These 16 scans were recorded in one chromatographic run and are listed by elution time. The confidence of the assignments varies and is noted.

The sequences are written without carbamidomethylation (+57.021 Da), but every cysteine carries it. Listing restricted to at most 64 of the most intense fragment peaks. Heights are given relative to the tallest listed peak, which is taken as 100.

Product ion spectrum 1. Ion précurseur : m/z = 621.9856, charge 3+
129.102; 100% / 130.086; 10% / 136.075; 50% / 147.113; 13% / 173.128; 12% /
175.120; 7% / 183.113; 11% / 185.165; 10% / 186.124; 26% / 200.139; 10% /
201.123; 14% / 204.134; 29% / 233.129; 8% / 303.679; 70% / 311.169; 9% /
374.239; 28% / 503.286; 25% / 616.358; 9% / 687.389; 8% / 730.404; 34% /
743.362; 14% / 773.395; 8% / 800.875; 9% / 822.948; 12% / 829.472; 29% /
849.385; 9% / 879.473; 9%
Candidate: VTQKN[Deamidated]GNYEVNIEGLGK (70%) / VTQKNGN[Deamidated]YEVNIEGLGK (20%) / anything else (10%)
Observed mass: 1862.935 Da
Peak labels, assuming the first:
y1	147.11
y2	204.13
y4	374.24
y5	503.29
y6	616.36
y7	730.40
y8	829.47
b2	201.12
b7	743.36
y1-H2O	129.10
y1-NH3	130.09
y2-H2O	186.12
b2-H2O	183.11
b3-H2O	311.17
a2	173.13
Imm-Y	136.08

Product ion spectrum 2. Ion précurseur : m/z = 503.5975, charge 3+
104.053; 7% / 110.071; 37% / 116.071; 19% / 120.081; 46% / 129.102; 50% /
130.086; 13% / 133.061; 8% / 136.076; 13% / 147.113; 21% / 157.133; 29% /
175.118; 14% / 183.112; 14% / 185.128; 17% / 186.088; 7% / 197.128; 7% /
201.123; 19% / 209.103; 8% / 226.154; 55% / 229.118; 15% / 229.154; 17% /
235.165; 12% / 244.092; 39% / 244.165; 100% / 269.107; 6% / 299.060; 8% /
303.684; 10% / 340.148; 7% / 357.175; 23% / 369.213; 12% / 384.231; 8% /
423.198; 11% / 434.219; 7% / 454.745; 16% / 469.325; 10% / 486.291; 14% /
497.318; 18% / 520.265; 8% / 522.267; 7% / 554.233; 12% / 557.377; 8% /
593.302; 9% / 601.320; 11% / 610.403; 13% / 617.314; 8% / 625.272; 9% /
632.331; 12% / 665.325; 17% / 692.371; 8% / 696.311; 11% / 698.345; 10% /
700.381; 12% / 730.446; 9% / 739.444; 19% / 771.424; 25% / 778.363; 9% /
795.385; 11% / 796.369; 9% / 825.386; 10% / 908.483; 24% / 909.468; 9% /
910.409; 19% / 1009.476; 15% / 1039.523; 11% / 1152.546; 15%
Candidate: IDQLMHAVDVE[Methyl]PK (90%)
Calculated mass: 1507.7705 Da
Bond coverage: 10 of 12
Observed mass: 1507.771 Da
Order not shown by the fragments: M5-H6, V10-E11
Peak labels:
y1	147.11
y2	244.17
y4	486.29
y5	601.32
y6	700.38
y7	771.42
y9	1039.52
y9^2+	520.27
y12^2+	698.35
b2	229.12
b3	357.18
y1-H2O	129.10
y1-NH3	130.09
y2-H2O	226.15
y3-H2O	369.21
b3-NH3	340.15
a2	201.12
int. HAVD	423.20
Imm-M	104.05
Imm-H	110.07

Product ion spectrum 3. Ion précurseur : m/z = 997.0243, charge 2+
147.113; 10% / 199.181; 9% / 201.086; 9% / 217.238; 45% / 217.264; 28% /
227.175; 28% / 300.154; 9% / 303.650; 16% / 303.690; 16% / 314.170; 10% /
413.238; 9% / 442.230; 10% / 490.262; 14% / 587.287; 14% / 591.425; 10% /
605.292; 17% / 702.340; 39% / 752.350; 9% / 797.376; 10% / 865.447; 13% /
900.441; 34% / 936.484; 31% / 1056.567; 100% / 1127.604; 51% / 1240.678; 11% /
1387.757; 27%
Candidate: TPDKYFLAPGSNIQEAIK picked at isotope +1 (90%)
Calculated mass: 1991.0364 Da
Bond coverage: 6 of 17
Observed mass: 1992.034 Da (M+1 peak)
Order not shown by the fragments: T1-K4, P9-I17
Peak labels:
y1	147.11
y10	1056.57
y11	1127.60
y12	1240.68
y13	1387.76
b4	442.23
b5	605.29
b7	865.45
b8	936.48
b5-H2O	587.29
int. EA	201.09
int. EAI	314.17

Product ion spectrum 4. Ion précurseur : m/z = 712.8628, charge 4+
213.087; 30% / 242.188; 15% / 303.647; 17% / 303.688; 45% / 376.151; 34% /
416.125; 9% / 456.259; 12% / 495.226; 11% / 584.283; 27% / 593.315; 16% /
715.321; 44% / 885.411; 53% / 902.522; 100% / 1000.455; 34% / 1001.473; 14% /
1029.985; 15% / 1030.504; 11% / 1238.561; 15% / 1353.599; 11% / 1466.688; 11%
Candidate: LKGYQSIVVQHEIDHTN[Deamidated]GIMFFDR (90%)
Calculated mass: 2847.4014 Da
Bond coverage: 8 of 23
Observed mass: 2847.422 Da
Order not shown by the fragments: L1-K2, G3-I7, V8-E12, H15-T16, N17-I19, F21-R24
Peak labels:
y4	584.28
y5	715.32
y8	1000.46
y10	1238.56
y11	1353.60
y12	1466.69
y17^2+	1029.99
b2	242.19

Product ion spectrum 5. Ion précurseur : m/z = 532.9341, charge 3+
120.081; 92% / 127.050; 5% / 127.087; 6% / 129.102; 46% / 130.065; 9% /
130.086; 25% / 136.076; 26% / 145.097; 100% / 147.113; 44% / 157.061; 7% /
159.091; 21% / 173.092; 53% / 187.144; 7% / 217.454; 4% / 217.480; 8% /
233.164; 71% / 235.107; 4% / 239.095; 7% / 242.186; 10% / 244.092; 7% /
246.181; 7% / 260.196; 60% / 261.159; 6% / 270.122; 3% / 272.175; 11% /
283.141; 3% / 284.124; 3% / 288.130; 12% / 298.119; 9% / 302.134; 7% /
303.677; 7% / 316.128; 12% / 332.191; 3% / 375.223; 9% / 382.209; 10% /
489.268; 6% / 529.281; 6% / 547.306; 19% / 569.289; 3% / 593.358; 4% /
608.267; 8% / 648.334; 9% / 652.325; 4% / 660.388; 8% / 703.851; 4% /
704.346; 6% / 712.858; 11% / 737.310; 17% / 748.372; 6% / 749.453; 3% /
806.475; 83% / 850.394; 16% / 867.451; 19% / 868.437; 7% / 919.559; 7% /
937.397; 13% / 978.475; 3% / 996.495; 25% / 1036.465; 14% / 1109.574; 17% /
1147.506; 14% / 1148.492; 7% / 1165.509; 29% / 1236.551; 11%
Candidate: TAEWIEGQITADLK + a sodium ion in place of a proton (+21.982 Da) (site open) (90%)
Observed mass: 1595.780 Da
Peak labels:
y1	147.11
y2	260.20
y3	375.22
y5	547.31
y6	660.39
y9	996.50
y10	1109.57
y11^2+	648.33
y12^2+	712.86
y13^2+	748.37
b2	173.09
b3	302.13
b8	937.40
y1-H2O	129.10
y1-NH3	130.09
y2-H2O	242.19
y12-H2O^2+	703.85
y12-NH3^2+	704.35
b3-H2O	284.12
a2	145.10
int. EW-H2O	298.12
int. EW	316.13
Imm-W	159.09

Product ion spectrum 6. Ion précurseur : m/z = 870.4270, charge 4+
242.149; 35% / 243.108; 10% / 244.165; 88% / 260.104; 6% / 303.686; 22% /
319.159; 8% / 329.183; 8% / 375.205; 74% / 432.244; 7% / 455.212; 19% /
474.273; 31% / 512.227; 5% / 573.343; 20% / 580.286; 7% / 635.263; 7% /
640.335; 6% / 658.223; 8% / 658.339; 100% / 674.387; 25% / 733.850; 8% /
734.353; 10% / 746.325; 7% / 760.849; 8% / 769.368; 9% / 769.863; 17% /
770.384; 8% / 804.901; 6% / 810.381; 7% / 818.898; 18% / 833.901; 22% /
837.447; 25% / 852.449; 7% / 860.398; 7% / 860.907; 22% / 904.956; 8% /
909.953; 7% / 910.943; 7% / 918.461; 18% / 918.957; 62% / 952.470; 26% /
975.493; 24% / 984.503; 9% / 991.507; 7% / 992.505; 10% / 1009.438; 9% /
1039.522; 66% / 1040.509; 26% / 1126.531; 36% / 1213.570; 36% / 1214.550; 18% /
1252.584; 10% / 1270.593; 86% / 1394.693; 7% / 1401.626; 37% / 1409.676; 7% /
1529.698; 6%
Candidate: TVQNSDTVKN[Deamidated]HELAQAVIQMGSSSDYTVVMPK (75%) / TVQN[Deamidated]SDTVKNHELAQAVIQMGSSSDYTVVMPK (15%) / anything else (10%)
The peaks do not settle the modification site.
Observed mass: 3477.679 Da
Peak labels, assuming the first:
y2	244.17
y3	375.21
y4	474.27
y5	573.34
y6	674.39
y7	837.45
y8	952.47
y9	1039.52
y10	1126.53
y11	1213.57
y12	1270.59
y13	1401.63
y14	1529.70
b3	329.18
b7	746.33
b13^2+	734.35
b14^2+	769.86
b15^2+	833.90
b17^2+	918.96
b18^2+	975.49
y12-H2O	1252.58
b16-H2O^2+	860.40
b16-NH3^2+	860.91
b17-H2O^2+	909.95
int. IQ	242.15
int. QN	243.11
int. QM	260.10

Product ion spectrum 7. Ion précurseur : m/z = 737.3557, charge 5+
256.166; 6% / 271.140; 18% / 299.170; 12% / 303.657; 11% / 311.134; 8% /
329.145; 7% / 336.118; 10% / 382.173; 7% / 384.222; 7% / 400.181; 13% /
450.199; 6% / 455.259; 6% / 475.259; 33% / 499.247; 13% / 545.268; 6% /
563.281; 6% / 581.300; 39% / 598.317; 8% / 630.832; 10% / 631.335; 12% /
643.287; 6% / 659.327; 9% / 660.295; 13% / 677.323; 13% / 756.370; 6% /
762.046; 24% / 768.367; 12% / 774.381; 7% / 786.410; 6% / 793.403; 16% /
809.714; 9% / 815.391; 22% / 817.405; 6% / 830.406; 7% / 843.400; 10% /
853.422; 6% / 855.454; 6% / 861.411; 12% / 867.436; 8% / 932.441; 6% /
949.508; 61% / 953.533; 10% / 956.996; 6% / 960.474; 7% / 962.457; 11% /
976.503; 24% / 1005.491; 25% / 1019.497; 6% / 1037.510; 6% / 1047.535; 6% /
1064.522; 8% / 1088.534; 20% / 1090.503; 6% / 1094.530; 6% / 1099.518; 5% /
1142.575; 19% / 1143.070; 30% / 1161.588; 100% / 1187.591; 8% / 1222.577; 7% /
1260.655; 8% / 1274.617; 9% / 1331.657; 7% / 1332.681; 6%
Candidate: LNTYANLGDYICPNCGFHRPHLDYSLTQLTK picked at isotope +1 (45%) / LNTYANLGDYICPN[Deamidated]CGFHRPHLDYSLTQLTK (15%) / anything else (40%)
The 1 Da shift has two readings: isotope or deamidation.
Observed mass: 3681.742 Da (M+1 peak)
Peak labels, assuming the first:
y8	953.53
y16^2+	957.00
y19^2+	1142.58
y19^3+	762.05
y20^2+	1222.58
y20^3+	815.39
b5	563.28
b6	677.32
b9	962.46
b5-H2O	545.27
b6-NH3	660.30
b8-NH3	830.41
y19^2+ isotope	1143.07

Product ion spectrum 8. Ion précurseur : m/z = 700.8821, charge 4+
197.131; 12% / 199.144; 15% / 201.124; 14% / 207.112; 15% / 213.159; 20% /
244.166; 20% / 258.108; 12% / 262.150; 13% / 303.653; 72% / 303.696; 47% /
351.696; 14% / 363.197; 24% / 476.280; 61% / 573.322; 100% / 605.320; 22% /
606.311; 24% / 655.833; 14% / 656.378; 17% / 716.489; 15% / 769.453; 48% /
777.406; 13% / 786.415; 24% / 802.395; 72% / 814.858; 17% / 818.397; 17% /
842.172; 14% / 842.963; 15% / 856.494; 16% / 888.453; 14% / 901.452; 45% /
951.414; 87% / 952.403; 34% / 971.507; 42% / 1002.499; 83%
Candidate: RLGVTELSDKEITELITVNDPDTLK picked at isotope +1 (90%)
Calculated mass: 2798.4913 Da
Bond coverage: 11 of 24
Observed mass: 2799.499 Da (M+1 peak)
Order not shown by the fragments: R1-E6, K10-E14, N19-D20, D22-K25
Peak labels:
y4	476.28
y5	573.32
y7	802.40
y8	901.45
y9	1002.50
b6	656.38
b7	769.45
b8	856.49
b9	971.51
b14^2+	786.42
b15^2+	842.96
b11-NH3^2+	606.31
b14-H2O^2+	777.41
int. VT	201.12

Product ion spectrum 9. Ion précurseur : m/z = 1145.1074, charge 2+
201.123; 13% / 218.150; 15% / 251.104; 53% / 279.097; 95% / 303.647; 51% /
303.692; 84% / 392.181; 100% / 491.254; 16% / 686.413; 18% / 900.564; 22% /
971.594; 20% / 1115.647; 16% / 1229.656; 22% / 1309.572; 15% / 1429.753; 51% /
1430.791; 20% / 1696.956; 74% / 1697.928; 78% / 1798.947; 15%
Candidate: DYIVTPAVAENGSATLGNLALAK picked at isotope +1 (75%) / DYIVTPAVAEN[Deamidated]GSATLGNLALAK (15%)
The 1 Da shift has two readings: isotope or deamidation.
Observed mass: 2288.200 Da (M+1 peak)
Peak labels, assuming the first:
y2	218.15
y7	686.41
y9	900.56
y10	971.59
y12	1115.65
y15	1429.75
y18	1696.96
b2	279.10
b3	392.18
b4	491.25
y2-NH3	201.12
a2	251.10

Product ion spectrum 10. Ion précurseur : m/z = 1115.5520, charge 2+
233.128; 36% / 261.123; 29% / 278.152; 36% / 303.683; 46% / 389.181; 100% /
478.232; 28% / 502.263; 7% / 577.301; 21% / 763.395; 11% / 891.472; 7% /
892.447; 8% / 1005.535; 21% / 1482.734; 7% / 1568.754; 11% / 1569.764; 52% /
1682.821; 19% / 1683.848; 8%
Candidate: SAPYQISENAYLQ[Deamidated]SVVAEMK picked at isotope +1 (80%) / SAPYQISEN[Deamidated]AYLQSVVAEMK picked at isotope +1 (5%) / anything else (15%)
Observed mass: 2229.089 Da (M+1 peak)
Peak labels, assuming the first:
y2	278.15
y4	478.23
y5	577.30
y7	763.40
y8	892.45
y9	1005.54
y13	1482.73
y14	1569.76
y15	1682.82
y2-NH3	261.12
y3-H2O	389.18
int. PYQI	502.26

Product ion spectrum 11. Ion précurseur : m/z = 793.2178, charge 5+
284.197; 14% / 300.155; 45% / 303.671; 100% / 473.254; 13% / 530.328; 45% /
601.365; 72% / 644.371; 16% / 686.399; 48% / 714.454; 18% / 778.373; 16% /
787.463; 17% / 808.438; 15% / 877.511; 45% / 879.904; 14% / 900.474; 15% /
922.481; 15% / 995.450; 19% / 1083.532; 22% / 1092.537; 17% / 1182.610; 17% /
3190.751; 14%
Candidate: NIHYVIIDDVIQKKNNVASVTFADN[Deamidated]EAAYLAGIAAAK picked at isotope +1 (15%) / NIHYVIIDDVIQKKNN[Deamidated]VASVTFADNEAAYLAGIAAAK picked at isotope +1 (15%) / NIHYVIIDDVIQKKN[Deamidated]NVASVTFADNEAAYLAGIAAAK picked at isotope +1 (15%) / anything else (55%)
Observed mass: 3961.053 Da (M+1 peak)
Peak labels, assuming the first:
y6	530.33
y7	601.37
y8	714.45
y9	877.51
b10	1182.61

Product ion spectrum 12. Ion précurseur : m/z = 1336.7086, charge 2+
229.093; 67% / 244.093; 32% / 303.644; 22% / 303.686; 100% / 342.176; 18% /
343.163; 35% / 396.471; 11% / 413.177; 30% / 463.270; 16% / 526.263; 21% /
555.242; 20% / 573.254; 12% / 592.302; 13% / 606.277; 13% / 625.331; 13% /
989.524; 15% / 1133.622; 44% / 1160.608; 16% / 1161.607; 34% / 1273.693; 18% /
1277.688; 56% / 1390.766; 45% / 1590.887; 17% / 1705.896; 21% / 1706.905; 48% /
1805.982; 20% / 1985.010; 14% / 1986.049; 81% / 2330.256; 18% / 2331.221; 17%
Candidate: NNIPSNNLVDTVIGSPALFLEGMKK picked at isotope +1 (70%) / NNIPSN[Deamidated]NLVDTVIGSPALFLEGMKK (10%) / NNIPSNN[Deamidated]LVDTVIGSPALFLEGMKK (10%)
The 1 Da shift has two readings: isotope or deamidation.
Observed mass: 2671.403 Da (M+1 peak)
Peak labels, assuming the first:
y4	463.27
y5	592.30
y10	1133.62
y12	1277.69
y13	1390.77
y15	1590.89
y16	1705.90
y22	2330.26
b2	229.09
b3	342.18
b5	526.26
int. PSNN	413.18
int. PSNNLV	625.33
y16 isotope	1706.91

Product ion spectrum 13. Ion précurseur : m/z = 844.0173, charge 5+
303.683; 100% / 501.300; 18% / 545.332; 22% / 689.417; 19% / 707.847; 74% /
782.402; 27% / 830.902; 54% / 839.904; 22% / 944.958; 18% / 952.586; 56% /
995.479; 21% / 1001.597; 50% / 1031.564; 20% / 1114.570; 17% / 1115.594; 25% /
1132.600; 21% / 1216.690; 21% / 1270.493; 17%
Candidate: SHHVLIHSMAVSDYTPLYMTDLAEIEETNDLSQLLTK picked at isotope +1 (60%) / anything else (40%)
Observed mass: 4215.050 Da (M+1 peak)
Peak labels:
y6	689.42
y9	1031.56
y10	1132.60
b13^2+	707.85
b15^2+	839.90
b17^2+	944.96
y10-NH3	1115.59
b15-H2O^2+	830.90

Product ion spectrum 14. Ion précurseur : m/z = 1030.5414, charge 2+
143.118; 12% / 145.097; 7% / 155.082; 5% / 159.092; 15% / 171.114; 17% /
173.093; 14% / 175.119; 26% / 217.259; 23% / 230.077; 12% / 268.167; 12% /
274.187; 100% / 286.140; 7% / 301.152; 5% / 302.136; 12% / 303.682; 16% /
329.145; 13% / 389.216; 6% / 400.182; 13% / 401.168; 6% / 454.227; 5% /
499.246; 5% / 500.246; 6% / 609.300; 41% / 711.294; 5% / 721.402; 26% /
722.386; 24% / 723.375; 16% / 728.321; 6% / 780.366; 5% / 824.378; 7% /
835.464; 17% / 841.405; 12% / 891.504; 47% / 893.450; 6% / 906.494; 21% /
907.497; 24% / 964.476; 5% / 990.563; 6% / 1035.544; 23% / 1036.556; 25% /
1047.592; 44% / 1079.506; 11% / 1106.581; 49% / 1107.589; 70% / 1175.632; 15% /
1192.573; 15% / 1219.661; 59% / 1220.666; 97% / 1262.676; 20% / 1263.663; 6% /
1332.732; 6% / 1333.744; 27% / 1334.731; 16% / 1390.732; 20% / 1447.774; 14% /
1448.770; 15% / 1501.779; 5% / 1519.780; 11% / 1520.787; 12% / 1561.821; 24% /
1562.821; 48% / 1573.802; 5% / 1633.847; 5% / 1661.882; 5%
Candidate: AVDNVNN[Deamidated]IIAEALIGYDVR (90%) / AVDNVN[Deamidated]NIIAEALIGYDVR (10%)
The peaks do not settle the modification site.
Calculated mass: 2059.0586 Da
Bond coverage: 16 of 18
Observed mass: 2059.068 Da
Order not shown by the fragments: A1-V2, G15-Y16
Peak labels, assuming the first:
y1	175.12
y2	274.19
y3	389.22
y5	609.30
y6	722.39
y7	835.46
y8	906.49
y9	1035.54
y10	1106.58
y11	1219.66
y12	1332.73
y13	1447.77
y14	1561.82
b2	171.11
b3	286.14
b4	400.18
b5	499.25
b7	728.32
b8	841.41
b7-NH3	711.29
b8-NH3	824.38
a2	143.12
int. VDN	329.15
y9 isotope	1036.56
y13 isotope	1448.77

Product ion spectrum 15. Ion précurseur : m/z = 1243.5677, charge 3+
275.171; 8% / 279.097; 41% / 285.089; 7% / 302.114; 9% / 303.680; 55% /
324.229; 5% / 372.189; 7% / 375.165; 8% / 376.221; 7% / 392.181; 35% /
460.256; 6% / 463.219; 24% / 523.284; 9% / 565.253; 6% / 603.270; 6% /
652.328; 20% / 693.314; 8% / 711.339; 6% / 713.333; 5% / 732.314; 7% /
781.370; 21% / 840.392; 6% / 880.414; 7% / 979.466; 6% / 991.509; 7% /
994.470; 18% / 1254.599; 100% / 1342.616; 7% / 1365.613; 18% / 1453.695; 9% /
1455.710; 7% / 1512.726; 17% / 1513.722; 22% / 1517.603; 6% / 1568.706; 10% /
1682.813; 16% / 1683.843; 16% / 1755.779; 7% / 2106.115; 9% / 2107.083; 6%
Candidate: DYLAFTFQDDSGEISGNLWDAQPYNVEEFTAGK picked at isotope +1 (85%) / anything else (15%)
Calculated mass: 3726.6638 Da
Bond coverage: 13 of 32
Observed mass: 3727.681 Da (M+1 peak)
Order not shown by the fragments: D1-Y2, F5-T6, F7-W19, A21-Q22, P23-Y24, N25-V26, A31-K33
Peak labels:
y3	275.17
y4	376.22
y5	523.28
y6	652.33
y7	781.37
y9	994.47
y11	1254.60
y13	1453.70
y14	1568.71
b2	279.10
b3	392.18
b4	463.22
b6	711.34
y12-NH3	1365.61
b6-H2O	693.31
b7-H2O	840.39
int. WD	302.11
int. ISGN	372.19
int. PYN	375.17
int. PYNVEE	732.31

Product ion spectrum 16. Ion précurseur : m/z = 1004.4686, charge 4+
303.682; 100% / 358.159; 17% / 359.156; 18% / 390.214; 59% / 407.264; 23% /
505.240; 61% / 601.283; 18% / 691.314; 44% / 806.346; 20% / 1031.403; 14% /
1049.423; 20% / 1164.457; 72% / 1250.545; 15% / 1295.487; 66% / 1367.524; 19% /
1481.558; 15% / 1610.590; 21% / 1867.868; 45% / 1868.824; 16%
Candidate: SAAEQ[Deamidated]IDYIEELVNKYPIITIEDAMDENDWDGWK (75%) / SAAEQIDYIEELVNKYPIITIEDAMDENDWDGWK picked at isotope +1 (5%) / anything else (20%)
The 1 Da shift has two readings: isotope or deamidation.
Observed mass: 4013.845 Da
Peak labels, assuming the first:
y3	390.21
y4	505.24
y5	691.31
y6	806.35
y8	1049.42
y9	1164.46
y10	1295.49
y12	1481.56
y13	1610.59
b4	359.16
b6	601.28
b11	1250.55
b16	1867.87
y8-H2O	1031.40
int. Q[Deamidated]ID	358.16

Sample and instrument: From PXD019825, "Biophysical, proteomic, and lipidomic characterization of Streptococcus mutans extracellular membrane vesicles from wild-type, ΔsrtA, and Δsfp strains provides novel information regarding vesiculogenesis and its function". Species sampled: Streptococcus mutans serotype C. The sample: material: cytoplasmic membrane; medium: Terleckyj defined medium; genotype: wild type. Digestion of the proteins employed trypsin. MS instrument: Q Exactive HF.